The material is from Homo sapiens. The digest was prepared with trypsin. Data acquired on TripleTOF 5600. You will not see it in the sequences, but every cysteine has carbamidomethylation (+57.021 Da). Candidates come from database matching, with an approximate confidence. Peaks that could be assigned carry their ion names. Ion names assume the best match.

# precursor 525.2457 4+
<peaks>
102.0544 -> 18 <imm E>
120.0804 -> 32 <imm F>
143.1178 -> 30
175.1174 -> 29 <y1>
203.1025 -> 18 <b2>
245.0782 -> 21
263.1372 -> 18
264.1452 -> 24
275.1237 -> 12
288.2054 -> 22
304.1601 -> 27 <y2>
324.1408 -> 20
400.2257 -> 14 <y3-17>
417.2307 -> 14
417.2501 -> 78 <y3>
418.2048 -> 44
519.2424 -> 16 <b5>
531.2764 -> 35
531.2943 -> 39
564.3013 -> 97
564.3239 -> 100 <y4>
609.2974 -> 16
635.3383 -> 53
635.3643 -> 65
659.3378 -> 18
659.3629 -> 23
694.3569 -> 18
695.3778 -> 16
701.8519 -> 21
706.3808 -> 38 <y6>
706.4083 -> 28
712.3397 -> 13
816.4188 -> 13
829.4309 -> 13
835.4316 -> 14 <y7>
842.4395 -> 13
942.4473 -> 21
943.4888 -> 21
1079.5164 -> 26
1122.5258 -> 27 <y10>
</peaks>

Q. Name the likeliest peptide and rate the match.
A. TTTTNTQVEGDDEAAFLER
Estimated probability: 99%